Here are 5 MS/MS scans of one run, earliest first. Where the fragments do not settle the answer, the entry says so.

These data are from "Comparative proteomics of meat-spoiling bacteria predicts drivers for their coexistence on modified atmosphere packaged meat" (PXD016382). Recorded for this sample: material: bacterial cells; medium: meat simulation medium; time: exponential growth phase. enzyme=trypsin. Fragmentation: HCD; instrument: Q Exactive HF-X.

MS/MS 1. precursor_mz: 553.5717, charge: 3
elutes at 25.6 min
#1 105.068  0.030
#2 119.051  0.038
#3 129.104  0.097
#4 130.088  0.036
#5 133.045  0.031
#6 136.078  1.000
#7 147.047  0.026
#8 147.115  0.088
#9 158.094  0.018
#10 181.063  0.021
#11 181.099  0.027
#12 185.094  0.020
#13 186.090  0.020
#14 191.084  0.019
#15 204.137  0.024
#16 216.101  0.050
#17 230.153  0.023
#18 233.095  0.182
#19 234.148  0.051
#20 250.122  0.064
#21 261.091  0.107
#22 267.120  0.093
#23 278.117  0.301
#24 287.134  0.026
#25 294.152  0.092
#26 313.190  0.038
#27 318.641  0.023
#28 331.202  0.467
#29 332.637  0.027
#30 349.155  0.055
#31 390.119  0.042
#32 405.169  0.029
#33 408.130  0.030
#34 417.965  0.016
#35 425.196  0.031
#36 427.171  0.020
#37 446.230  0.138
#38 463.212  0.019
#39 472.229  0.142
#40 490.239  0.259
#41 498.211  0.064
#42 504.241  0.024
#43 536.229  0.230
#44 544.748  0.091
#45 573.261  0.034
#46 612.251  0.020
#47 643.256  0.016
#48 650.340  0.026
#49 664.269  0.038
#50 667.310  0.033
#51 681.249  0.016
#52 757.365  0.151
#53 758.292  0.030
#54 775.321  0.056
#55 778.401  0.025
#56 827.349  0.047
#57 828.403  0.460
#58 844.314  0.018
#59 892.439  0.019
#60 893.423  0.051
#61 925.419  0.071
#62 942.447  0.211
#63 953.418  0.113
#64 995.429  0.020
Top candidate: (carb)-SHHVC(cam)PAC(cam)GQYDGK (confidence 45%)
Fragment ions:
#1 105.068  0.030 [unassigned]
#2 119.051  0.038 [unassigned]
#3 129.104  0.097 [y1-H2O]
#4 130.088  0.036 [y1-NH3]
#5 133.045  0.031 [imm(C(cam))]
#6 136.078  1.000 [imm(Y)]
#7 147.047  0.026 [unassigned]
#8 147.115  0.088 [y1]
#9 158.094  0.018 [unassigned]
#10 181.063  0.021 [unassigned]
#11 181.099  0.027 [unassigned]
#12 185.094  0.020 [unassigned]
#13 186.090  0.020 [unassigned]
#14 191.084  0.019 [unassigned]
#15 204.137  0.024 [y2]
#16 216.101  0.050 [unassigned]
#17 230.153  0.023 [unassigned]
#18 233.095  0.182 [unassigned]
#19 234.148  0.051 [unassigned]
#20 250.122  0.064 [unassigned]
#21 261.091  0.107 [unassigned]
#22 267.120  0.093 [unassigned]
#23 278.117  0.301 [unassigned]
#24 287.134  0.026 [unassigned]
#25 294.152  0.092 [unassigned]
#26 313.190  0.038 [unassigned]
#27 318.641  0.023 [unassigned]
#28 331.202  0.467 [unassigned]
#29 332.637  0.027 [b5++]
#30 349.155  0.055 [internal GQY]
#31 390.119  0.042 [unassigned]
#32 405.169  0.029 [b3]
#33 408.130  0.030 [unassigned]
#34 417.965  0.016 [unassigned]
#35 425.196  0.031 [unassigned]
#36 427.171  0.020 [unassigned]
#37 446.230  0.138 [unassigned]
#38 463.212  0.019 [unassigned]
#39 472.229  0.142 [unassigned]
#40 490.239  0.259 [unassigned]
#41 498.211  0.064 [y9++]
#42 504.241  0.024 [b4]
#43 536.229  0.230 [unassigned]
#44 544.748  0.091 [unassigned]
#45 573.261  0.034 [unassigned]
#46 612.251  0.020 [unassigned]
#47 643.256  0.016 [unassigned]
#48 650.340  0.026 [unassigned]
#49 664.269  0.038 [b5]
#50 667.310  0.033 [y6]
#51 681.249  0.016 [unassigned]
#52 757.365  0.151 [unassigned]
#53 758.292  0.030 [unassigned]
#54 775.321  0.056 [unassigned]
#55 778.401  0.025 [unassigned]
#56 827.349  0.047 [y7]
#57 828.403  0.460 [unassigned]
#58 844.314  0.018 [unassigned]
#59 892.439  0.019 [unassigned]
#60 893.423  0.051 [unassigned]
#61 925.419  0.071 [unassigned]
#62 942.447  0.211 [unassigned]
#63 953.418  0.113 [unassigned]
#64 995.429  0.020 [y9]

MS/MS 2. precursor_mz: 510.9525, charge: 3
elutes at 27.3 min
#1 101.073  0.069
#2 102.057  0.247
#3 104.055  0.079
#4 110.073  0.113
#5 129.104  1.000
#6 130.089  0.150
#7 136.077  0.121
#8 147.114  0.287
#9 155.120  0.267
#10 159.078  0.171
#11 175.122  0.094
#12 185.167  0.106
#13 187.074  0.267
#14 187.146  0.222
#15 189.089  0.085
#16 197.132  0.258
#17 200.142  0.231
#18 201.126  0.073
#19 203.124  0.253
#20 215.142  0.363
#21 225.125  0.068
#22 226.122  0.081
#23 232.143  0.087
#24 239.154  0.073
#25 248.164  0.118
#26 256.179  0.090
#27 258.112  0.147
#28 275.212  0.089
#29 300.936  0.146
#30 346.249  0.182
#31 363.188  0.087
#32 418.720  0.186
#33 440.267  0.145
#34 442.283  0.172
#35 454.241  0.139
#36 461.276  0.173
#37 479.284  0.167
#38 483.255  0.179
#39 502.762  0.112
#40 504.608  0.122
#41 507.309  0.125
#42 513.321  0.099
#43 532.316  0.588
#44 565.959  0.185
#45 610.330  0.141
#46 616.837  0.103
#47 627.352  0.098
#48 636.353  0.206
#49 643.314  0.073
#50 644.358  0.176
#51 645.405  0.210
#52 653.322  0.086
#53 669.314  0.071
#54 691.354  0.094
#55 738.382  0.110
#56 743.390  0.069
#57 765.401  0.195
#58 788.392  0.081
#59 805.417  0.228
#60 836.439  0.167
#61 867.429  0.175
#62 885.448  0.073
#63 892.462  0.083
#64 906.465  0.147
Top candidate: EIAKGEQEIADAKK as its M+1 isotope (confidence 99%)
Modified residues: none; Molecular formula: C65H112N18O24; Monoisotopic mass: 1528.8097 Da; Share of listed intensity explained: 41%; From protein: FtsX-like permease family protein (RAK27_01070, A0AAW9K4I5); Position in protein: 523-536
Fragment ions:
#1 101.073  0.069 [imm(Q)]
#2 102.057  0.247 [a1]
#3 104.055  0.079 [unassigned]
#4 110.073  0.113 [unassigned]
#5 129.104  1.000 [y1-H2O]
#6 130.089  0.150 [y1-NH3]
#7 136.077  0.121 [unassigned]
#8 147.114  0.287 [y1]
#9 155.120  0.267 [unassigned]
#10 159.078  0.171 [unassigned]
#11 175.122  0.094 [unassigned]
#12 185.167  0.106 [unassigned]
#13 187.074  0.267 [unassigned]
#14 187.146  0.222 [unassigned]
#15 189.089  0.085 [unassigned]
#16 197.132  0.258 [unassigned]
#17 200.142  0.231 [unassigned]
#18 201.126  0.073 [unassigned]
#19 203.124  0.253 [unassigned]
#20 215.142  0.363 [a2]
#21 225.125  0.068 [b2-H2O]
#22 226.122  0.081 [unassigned]
#23 232.143  0.087 [unassigned]
#24 239.154  0.073 [unassigned]
#25 248.164  0.118 [unassigned]
#26 256.179  0.090 [unassigned]
#27 258.112  0.147 [internal ADA]
#28 275.212  0.089 [y2]
#29 300.936  0.146 [unassigned]
#30 346.249  0.182 [y3]
#31 363.188  0.087 [unassigned]
#32 418.720  0.186 [unassigned]
#33 440.267  0.145 [unassigned]
#34 442.283  0.172 [unassigned]
#35 454.241  0.139 [unassigned]
#36 461.276  0.173 [y4]
#37 479.284  0.167 [unassigned]
#38 483.255  0.179 [unassigned]
#39 502.762  0.112 [unassigned]
#40 504.608  0.122 [precursor-H2O+++]
#41 507.309  0.125 [unassigned]
#42 513.321  0.099 [unassigned]
#43 532.316  0.588 [y5]
#44 565.959  0.185 [unassigned]
#45 610.330  0.141 [b6-H2O]
#46 616.837  0.103 [unassigned]
#47 627.352  0.098 [unassigned]
#48 636.353  0.206 [unassigned]
#49 643.314  0.073 [unassigned]
#50 644.358  0.176 [y12++]
#51 645.405  0.210 [y6]
#52 653.322  0.086 [unassigned]
#53 669.314  0.071 [unassigned]
#54 691.354  0.094 [unassigned]
#55 738.382  0.110 [b7-H2O]
#56 743.390  0.069 [unassigned]
#57 765.401  0.195 [unassigned]
#58 788.392  0.081 [unassigned]
#59 805.417  0.228 [unassigned]
#60 836.439  0.167 [unassigned]
#61 867.429  0.175 [b8-H2O]
#62 885.448  0.073 [b8]
#63 892.462  0.083 [unassigned]
#64 906.465  0.147 [unassigned]

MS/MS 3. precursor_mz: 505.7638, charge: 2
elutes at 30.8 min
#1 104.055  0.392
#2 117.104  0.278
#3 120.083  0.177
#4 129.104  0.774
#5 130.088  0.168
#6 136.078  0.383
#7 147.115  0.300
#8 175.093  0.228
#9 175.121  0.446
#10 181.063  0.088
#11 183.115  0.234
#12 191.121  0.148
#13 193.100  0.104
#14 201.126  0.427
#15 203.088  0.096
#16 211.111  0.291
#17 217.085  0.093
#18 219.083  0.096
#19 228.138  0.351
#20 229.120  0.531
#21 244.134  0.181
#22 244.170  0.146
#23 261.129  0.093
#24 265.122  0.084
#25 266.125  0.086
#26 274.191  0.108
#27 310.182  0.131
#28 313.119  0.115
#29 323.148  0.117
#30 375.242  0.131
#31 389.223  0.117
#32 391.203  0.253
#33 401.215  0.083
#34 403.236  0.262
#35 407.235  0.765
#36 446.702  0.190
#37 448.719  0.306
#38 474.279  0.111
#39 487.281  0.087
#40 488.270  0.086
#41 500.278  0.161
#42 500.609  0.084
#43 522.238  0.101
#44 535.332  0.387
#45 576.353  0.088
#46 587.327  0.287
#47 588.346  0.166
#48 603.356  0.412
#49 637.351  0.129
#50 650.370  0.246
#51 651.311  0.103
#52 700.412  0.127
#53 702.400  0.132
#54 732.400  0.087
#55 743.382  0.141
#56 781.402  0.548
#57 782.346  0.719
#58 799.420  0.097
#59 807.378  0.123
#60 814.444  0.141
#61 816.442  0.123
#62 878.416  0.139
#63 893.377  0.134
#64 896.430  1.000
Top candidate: IDMDKPYK as its M+1 isotope (confidence 99%)
Modified residues: none; Molecular formula: C45H72N10O14S; Monoisotopic mass: 1008.4950 Da; Share of listed intensity explained: 49%; From protein: UvrABC system protein A (uvrA, A0AAW9JU16); Position in protein: 330-337
Fragment ions:
#1 104.055  0.392 [imm(M)]
#2 117.104  0.278 [unassigned]
#3 120.083  0.177 [unassigned]
#4 129.104  0.774 [y1-H2O]
#5 130.088  0.168 [y1-NH3]
#6 136.078  0.383 [imm(Y)]
#7 147.115  0.300 [y1]
#8 175.093  0.228 [unassigned]
#9 175.121  0.446 [unassigned]
#10 181.063  0.088 [unassigned]
#11 183.115  0.234 [unassigned]
#12 191.121  0.148 [unassigned]
#13 193.100  0.104 [unassigned]
#14 201.126  0.427 [a2]
#15 203.088  0.096 [unassigned]
#16 211.111  0.291 [b2-H2O]
#17 217.085  0.093 [unassigned]
#18 219.083  0.096 [unassigned]
#19 228.138  0.351 [unassigned]
#20 229.120  0.531 [b2]
#21 244.134  0.181 [internal DK]
#22 244.170  0.146 [unassigned]
#23 261.129  0.093 [internal PY]
#24 265.122  0.084 [unassigned]
#25 266.125  0.086 [unassigned]
#26 274.191  0.108 [unassigned]
#27 310.182  0.131 [y2]
#28 313.119  0.115 [unassigned]
#29 323.148  0.117 [unassigned]
#30 375.242  0.131 [unassigned]
#31 389.223  0.117 [y3-H2O]
#32 391.203  0.253 [y6++]
#33 401.215  0.083 [unassigned]
#34 403.236  0.262 [unassigned]
#35 407.235  0.765 [y3]
#36 446.702  0.190 [unassigned]
#37 448.719  0.306 [y7++]
#38 474.279  0.111 [unassigned]
#39 487.281  0.087 [unassigned]
#40 488.270  0.086 [unassigned]
#41 500.278  0.161 [unassigned]
#42 500.609  0.084 [unassigned]
#43 522.238  0.101 [unassigned]
#44 535.332  0.387 [y4]
#45 576.353  0.088 [unassigned]
#46 587.327  0.287 [unassigned]
#47 588.346  0.166 [unassigned]
#48 603.356  0.412 [unassigned]
#49 637.351  0.129 [unassigned]
#50 650.370  0.246 [unassigned]
#51 651.311  0.103 [unassigned]
#52 700.412  0.127 [unassigned]
#53 702.400  0.132 [unassigned]
#54 732.400  0.087 [unassigned]
#55 743.382  0.141 [unassigned]
#56 781.402  0.548 [y6]
#57 782.346  0.719 [unassigned]
#58 799.420  0.097 [unassigned]
#59 807.378  0.123 [unassigned]
#60 814.444  0.141 [unassigned]
#61 816.442  0.123 [unassigned]
#62 878.416  0.139 [y7-H2O]
#63 893.377  0.134 [unassigned]
#64 896.430  1.000 [y7]

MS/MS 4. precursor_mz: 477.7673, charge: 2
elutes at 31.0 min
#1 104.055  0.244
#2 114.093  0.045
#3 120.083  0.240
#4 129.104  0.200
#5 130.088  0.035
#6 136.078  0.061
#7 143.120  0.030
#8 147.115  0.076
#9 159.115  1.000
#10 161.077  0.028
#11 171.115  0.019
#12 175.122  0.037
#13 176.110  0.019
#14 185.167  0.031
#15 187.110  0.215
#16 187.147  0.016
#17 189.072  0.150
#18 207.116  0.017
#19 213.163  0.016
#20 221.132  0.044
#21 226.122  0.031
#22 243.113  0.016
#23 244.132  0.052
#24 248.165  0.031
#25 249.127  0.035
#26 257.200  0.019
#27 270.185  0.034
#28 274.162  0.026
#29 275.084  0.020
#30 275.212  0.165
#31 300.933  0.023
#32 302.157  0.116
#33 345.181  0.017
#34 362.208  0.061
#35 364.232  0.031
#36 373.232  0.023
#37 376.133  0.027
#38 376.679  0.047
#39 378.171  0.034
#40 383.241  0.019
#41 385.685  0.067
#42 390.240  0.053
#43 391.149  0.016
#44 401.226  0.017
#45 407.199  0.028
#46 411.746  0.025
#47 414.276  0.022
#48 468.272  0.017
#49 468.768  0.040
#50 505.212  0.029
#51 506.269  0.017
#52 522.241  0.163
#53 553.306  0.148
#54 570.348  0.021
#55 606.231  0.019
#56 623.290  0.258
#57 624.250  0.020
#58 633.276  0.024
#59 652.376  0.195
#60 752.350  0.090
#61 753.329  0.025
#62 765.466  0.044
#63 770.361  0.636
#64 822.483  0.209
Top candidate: MGIVYDKK as its M+1 isotope (confidence 99%)
Modified residues: none; Molecular formula: C43H72N10O12S; Monoisotopic mass: 952.5052 Da; Share of listed intensity explained: 35%; From protein: P-type Cu(+) transporter (RAK27_17005, A0AAW9JU17); Position in protein: 464-471
Fragment ions:
#1 104.055  0.244 [imm(M)]
#2 114.093  0.045 [unassigned]
#3 120.083  0.240 [unassigned]
#4 129.104  0.200 [y1-H2O]
#5 130.088  0.035 [y1-NH3]
#6 136.078  0.061 [imm(Y)]
#7 143.120  0.030 [unassigned]
#8 147.115  0.076 [y1]
#9 159.115  1.000 [unassigned]
#10 161.077  0.028 [a2]
#11 171.115  0.019 [unassigned]
#12 175.122  0.037 [unassigned]
#13 176.110  0.019 [unassigned]
#14 185.167  0.031 [unassigned]
#15 187.110  0.215 [unassigned]
#16 187.147  0.016 [unassigned]
#17 189.072  0.150 [b2]
#18 207.116  0.017 [unassigned]
#19 213.163  0.016 [unassigned]
#20 221.132  0.044 [unassigned]
#21 226.122  0.031 [unassigned]
#22 243.113  0.016 [unassigned]
#23 244.132  0.052 [unassigned]
#24 248.165  0.031 [unassigned]
#25 249.127  0.035 [unassigned]
#26 257.200  0.019 [y2-H2O]
#27 270.185  0.034 [internal GIV]
#28 274.162  0.026 [a3]
#29 275.084  0.020 [unassigned]
#30 275.212  0.165 [y2]
#31 300.933  0.023 [unassigned]
#32 302.157  0.116 [b3]
#33 345.181  0.017 [unassigned]
#34 362.208  0.061 [unassigned]
#35 364.232  0.031 [unassigned]
#36 373.232  0.023 [a4]
#37 376.133  0.027 [unassigned]
#38 376.679  0.047 [unassigned]
#39 378.171  0.034 [internal VYD]
#40 383.241  0.019 [unassigned]
#41 385.685  0.067 [unassigned]
#42 390.240  0.053 [y3]
#43 391.149  0.016 [unassigned]
#44 401.226  0.017 [b4]
#45 407.199  0.028 [internal YDK]
#46 411.746  0.025 [y7++]
#47 414.276  0.022 [unassigned]
#48 468.272  0.017 [unassigned]
#49 468.768  0.040 [unassigned]
#50 505.212  0.029 [unassigned]
#51 506.269  0.017 [internal VYDK]
#52 522.241  0.163 [unassigned]
#53 553.306  0.148 [y4]
#54 570.348  0.021 [unassigned]
#55 606.231  0.019 [unassigned]
#56 623.290  0.258 [unassigned]
#57 624.250  0.020 [unassigned]
#58 633.276  0.024 [unassigned]
#59 652.376  0.195 [y5]
#60 752.350  0.090 [unassigned]
#61 753.329  0.025 [unassigned]
#62 765.466  0.044 [y6]
#63 770.361  0.636 [unassigned]
#64 822.483  0.209 [y7]

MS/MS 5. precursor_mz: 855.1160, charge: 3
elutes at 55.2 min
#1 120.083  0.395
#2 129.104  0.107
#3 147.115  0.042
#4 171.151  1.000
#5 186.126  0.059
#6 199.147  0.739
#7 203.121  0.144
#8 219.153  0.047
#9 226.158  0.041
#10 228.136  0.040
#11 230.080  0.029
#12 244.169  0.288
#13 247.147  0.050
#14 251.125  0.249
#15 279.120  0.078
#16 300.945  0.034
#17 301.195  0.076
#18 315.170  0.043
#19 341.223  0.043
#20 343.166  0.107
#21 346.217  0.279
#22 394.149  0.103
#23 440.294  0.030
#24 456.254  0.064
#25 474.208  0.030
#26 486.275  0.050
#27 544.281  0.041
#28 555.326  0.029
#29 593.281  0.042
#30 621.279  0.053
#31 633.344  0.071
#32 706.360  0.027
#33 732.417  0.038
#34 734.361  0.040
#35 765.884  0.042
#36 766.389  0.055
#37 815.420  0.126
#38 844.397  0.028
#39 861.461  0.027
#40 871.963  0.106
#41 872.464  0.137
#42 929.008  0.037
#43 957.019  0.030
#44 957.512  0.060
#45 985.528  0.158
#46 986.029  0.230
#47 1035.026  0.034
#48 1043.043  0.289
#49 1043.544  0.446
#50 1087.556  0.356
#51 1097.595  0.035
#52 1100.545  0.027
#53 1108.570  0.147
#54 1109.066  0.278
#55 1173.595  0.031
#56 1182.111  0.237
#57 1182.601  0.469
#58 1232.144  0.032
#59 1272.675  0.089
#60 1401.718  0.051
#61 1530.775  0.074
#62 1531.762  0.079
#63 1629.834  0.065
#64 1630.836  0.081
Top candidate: VVFMDGGLIVEEGKPEEVFNQPK as its M+2 isotope (confidence 99%)
Modified residues: none; Molecular formula: C116H181N27O36S; Monoisotopic mass: 2560.2883 Da; Share of listed intensity explained: 82%; From protein: Amino acid ABC transporter ATP-binding protein (RAK27_02835, A0AAW9JVS6); Position in protein: 208-230
Fragment ions:
#1 120.083  0.395 [imm(F)]
#2 129.104  0.107 [y1-H2O]
#3 147.115  0.042 [y1]
#4 171.151  1.000 [a2]
#5 186.126  0.059 [internal GK]
#6 199.147  0.739 [b2]
#7 203.121  0.144 [unassigned]
#8 219.153  0.047 [internal VF-CO]
#9 226.158  0.041 [y2-H2O]
#10 228.136  0.040 [internal GGL]
#11 230.080  0.029 [internal DGG]
#12 244.169  0.288 [y2]
#13 247.147  0.050 [internal VF]
#14 251.125  0.249 [internal FM-CO]
#15 279.120  0.078 [internal FM]
#16 300.945  0.034 [unassigned]
#17 301.195  0.076 [unassigned]
#18 315.170  0.043 [internal EGK]
#19 341.223  0.043 [internal GGLI]
#20 343.166  0.107 [internal DGGL]
#21 346.217  0.279 [b3]
#22 394.149  0.103 [internal FMD]
#23 440.294  0.030 [unassigned]
#24 456.254  0.064 [unassigned]
#25 474.208  0.030 [unassigned]
#26 486.275  0.050 [y4]
#27 544.281  0.041 [y9++]
#28 555.326  0.029 [unassigned]
#29 593.281  0.042 [unassigned]
#30 621.279  0.053 [unassigned]
#31 633.344  0.071 [y5]
#32 706.360  0.027 [unassigned]
#33 732.417  0.038 [y6]
#34 734.361  0.040 [unassigned]
#35 765.884  0.042 [y13++]
#36 766.389  0.055 [y13++ M+1]
#37 815.420  0.126 [y14++]
#38 844.397  0.028 [unassigned]
#39 861.461  0.027 [y7]
#40 871.963  0.106 [y15++]
#41 872.464  0.137 [y15++ M+1]
#42 929.008  0.037 [unassigned]
#43 957.019  0.030 [y17++]
#44 957.512  0.060 [y17++ M+1]
#45 985.528  0.158 [y18++]
#46 986.029  0.230 [y18++ M+1]
#47 1035.026  0.034 [unassigned]
#48 1043.043  0.289 [y19++]
#49 1043.544  0.446 [y19++ M+1]
#50 1087.556  0.356 [y9]
#51 1097.595  0.035 [unassigned]
#52 1100.545  0.027 [unassigned]
#53 1108.570  0.147 [y20++]
#54 1109.066  0.278 [y20++ M+1]
#55 1173.595  0.031 [y21-NH3++]
#56 1182.111  0.237 [unassigned]
#57 1182.601  0.469 [unassigned]
#58 1232.144  0.032 [unassigned]
#59 1272.675  0.089 [y11]
#60 1401.718  0.051 [y12]
#61 1530.775  0.074 [y13]
#62 1531.762  0.079 [unassigned]
#63 1629.834  0.065 [y14]
#64 1630.836  0.081 [y14 M+1]